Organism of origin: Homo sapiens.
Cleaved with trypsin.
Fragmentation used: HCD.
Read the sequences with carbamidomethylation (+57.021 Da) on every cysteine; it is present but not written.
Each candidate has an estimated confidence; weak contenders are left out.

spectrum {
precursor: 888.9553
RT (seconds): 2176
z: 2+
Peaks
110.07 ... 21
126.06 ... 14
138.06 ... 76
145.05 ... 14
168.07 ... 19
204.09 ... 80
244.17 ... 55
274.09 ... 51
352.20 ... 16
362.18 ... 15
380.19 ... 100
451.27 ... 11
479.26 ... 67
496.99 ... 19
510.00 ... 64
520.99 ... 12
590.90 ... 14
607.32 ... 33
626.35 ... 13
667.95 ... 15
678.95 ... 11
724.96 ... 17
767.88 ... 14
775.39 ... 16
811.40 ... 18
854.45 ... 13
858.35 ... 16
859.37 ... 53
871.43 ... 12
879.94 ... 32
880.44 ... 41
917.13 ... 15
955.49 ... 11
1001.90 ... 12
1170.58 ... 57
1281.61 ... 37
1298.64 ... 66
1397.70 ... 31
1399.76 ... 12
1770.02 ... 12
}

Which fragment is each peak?
y2 (244.17); y6 (626.35); y10 (955.49); y12 (1170.58); y13 (1298.64); y14 (1397.70); y15++ (767.88); y16++ (811.40); b3 (380.19); b4 (479.26); b5 (607.32); y13-NH3 (1281.61); b3-H2O (362.18); a3 (352.20); a4 (451.27); parent-H2O++ (879.94); parent-NH3++ (880.44); imm. H (110.07)

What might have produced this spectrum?
* [+42.0106]-LSHVQSQTNGGPSPTPK, 99%